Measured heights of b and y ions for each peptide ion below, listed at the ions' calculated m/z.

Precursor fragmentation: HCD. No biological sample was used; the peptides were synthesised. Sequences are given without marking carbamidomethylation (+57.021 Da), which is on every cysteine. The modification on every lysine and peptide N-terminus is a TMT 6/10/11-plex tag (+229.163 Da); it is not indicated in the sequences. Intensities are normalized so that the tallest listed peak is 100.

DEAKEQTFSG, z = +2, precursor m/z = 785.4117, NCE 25
163.071 <1> [y2]
310.140 <1> [y3]
345.197 <24> [b1]
411.187 <2> [y4]
474.240 <17> [b2]
516.292 <31> [b5++]
539.246 <3> [y5]
545.277 <6> [b3]
580.322 <37> [b6++]
630.845 <61> [b7++]
704.380 <100> [b8++]
747.896 <73> [b9++]
902.535 <2> [b4]
1025.547 <2> [y7]
1031.577 <4> [b5]
1096.584 <7> [y8]
1159.636 <2> [b6]
1225.626 <7> [y9]

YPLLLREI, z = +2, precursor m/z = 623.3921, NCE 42
132.102 <6> [y1]
393.234 <100> [b1]
417.246 <14> [y3]
490.286 <10> [b2]
493.323 <13> [b6++]
530.330 <15> [y4]
603.370 <75> [b3]
643.414 <15> [y5]
716.454 <63> [b4]
756.498 <8> [y6]
829.539 <15> [b5]
853.551 <96> [y7]

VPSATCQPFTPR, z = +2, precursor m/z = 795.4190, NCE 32
175.119 <2> [y1]
272.172 <6> [y2]
329.239 <74> [b1]
373.219 <2> [y3]
513.323 <1> [b3]
584.361 <3> [b4]
617.341 <9> [y5]
631.303 <6> [y11++]
685.408 <3> [b5]
745.399 <2> [y6]
845.439 <2> [b6]
905.430 <3> [y7]
973.497 <9> [b7]
1006.477 <4> [y8]
1077.515 <3> [y9]
1164.547 <4> [y10]
1261.599 <100> [y11]
1318.666 <2> [b10]

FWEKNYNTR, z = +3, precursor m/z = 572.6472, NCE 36
175.119 <83> [y1]
276.167 <11> [y2]
377.239 <48> [b1]
390.210 <9> [y3]
512.790 <38> [y6++]
525.313 <45> [b4++]
577.312 <20> [y7++]
582.334 <92> [b5++]
663.866 <42> [b6++]
667.316 <17> [y5]
670.351 <85> [y8++]
692.361 <29> [b3]
720.887 <100> [b7++]
771.411 <77> [b8++]
1024.574 <4> [y6]
1153.616 <7> [y7]
1339.696 <6> [y8]

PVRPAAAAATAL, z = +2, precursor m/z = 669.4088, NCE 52
132.102 <100> [y1]
203.139 <44> [y2]
327.223 <12> [b1]
411.263 <53> [b6++]
426.291 <83> [b2]
446.782 <76> [b7++]
482.301 <54> [b8++]
517.819 <12> [b9++]
582.393 <22> [b3]
750.482 <7> [b5]
821.519 <17> [b6]
892.557 <22> [b7]
963.594 <14> [b8]
1034.631 <2> [b9]

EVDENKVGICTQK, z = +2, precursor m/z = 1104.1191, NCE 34
359.213 <51> [b1]
376.276 <93> [y1]
458.281 <24> [b2]
504.334 <24> [y2]
573.308 <82> [b3]
605.382 <31> [y3]
696.426 <20> [y8++]
702.351 <20> [b4]
753.447 <37> [y9++]
765.413 <58> [y4]
801.932 <11> [b10++]
816.394 <14> [b5]
817.969 <96> [y10++]
852.456 <9> [b11++]
875.482 <20> [y11++]
878.497 <19> [y5]
916.485 <17> [b12++]
925.016 <47> [y12++]
935.518 <100> [y6]
1034.587 <39> [y7]
1173.652 <30> [b6]
1329.741 <13> [b8]
1442.826 <13> [b9]